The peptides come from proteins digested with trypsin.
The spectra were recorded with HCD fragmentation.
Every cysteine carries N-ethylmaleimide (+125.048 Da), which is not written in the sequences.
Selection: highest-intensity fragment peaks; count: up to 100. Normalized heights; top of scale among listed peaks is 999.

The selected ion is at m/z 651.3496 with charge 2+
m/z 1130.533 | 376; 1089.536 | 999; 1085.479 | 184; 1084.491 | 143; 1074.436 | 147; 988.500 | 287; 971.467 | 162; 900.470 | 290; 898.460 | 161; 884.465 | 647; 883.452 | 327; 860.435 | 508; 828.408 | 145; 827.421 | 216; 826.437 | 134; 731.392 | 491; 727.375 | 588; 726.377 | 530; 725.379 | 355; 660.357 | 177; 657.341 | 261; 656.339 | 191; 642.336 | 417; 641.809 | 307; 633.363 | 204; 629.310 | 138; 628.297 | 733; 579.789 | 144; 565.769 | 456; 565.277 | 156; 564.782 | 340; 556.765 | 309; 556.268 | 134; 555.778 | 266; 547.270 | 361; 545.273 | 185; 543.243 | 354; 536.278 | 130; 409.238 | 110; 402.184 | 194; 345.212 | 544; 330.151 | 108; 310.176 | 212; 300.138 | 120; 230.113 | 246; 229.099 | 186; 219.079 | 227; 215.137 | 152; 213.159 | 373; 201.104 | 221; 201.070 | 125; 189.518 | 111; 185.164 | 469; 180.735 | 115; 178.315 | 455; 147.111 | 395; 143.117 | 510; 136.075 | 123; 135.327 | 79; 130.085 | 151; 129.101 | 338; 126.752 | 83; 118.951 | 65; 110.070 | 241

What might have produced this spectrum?
- VLTQEAISDPTK 0.99

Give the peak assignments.
129.101 is y1-H2O, 130.085 is y1-NH3, 147.111 is y1, 185.164 is a2, 213.159 is b2, 345.212 is y3, 545.273 is y10^2, 547.270 is y5, 642.336 is b6, 660.357 is y6, 731.392 is y7, 860.435 is y8, 971.467 is y9-NH3, 988.500 is y9, 1089.536 is y10

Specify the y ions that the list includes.
y1, y3, y5, y6, y7, y8, y9 and y10.